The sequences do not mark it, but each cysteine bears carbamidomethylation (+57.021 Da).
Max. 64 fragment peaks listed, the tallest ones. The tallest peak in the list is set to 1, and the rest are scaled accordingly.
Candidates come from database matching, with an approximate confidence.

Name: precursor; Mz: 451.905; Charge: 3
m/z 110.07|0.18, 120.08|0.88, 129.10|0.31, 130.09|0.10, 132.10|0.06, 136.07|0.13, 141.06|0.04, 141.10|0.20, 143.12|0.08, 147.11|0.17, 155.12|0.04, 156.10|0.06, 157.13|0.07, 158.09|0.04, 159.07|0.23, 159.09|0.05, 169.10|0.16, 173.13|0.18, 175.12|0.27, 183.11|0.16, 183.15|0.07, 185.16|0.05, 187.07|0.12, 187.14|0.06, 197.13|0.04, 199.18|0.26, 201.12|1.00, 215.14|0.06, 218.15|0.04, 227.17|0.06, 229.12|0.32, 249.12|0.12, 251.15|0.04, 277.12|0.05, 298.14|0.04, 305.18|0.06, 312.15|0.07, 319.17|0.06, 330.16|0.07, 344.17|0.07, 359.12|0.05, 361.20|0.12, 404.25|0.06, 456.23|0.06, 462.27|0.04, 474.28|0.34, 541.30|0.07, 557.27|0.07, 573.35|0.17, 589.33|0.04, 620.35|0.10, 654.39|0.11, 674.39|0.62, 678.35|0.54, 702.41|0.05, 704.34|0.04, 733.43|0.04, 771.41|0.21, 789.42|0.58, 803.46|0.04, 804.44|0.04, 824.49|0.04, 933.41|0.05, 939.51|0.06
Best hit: DIDADGILHVSAK
Chance of being right: 99%
Monoisotopic mass: 1352.6936 Da; Share of listed intensity explained: 27%; Bonds covered: 9 of 12; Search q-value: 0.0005
Peak assignments:
- immonium H, 110.07
- y1-H2O, 129.10
- y1-NH3, 130.09
- y1, 147.11
- a2, 201.12
- y2, 218.15
- b2, 229.12
- y3, 305.18
- int DADG, 359.12
- y4, 404.25
- y5, 541.30
- y6, 654.39
- y8, 824.49
- y9, 939.51

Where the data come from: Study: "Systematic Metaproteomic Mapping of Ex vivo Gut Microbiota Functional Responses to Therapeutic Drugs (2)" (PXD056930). The peptides result from digestion with trypsin. How were the spectra acquired? On Orbitrap Exploris 480, using HCD.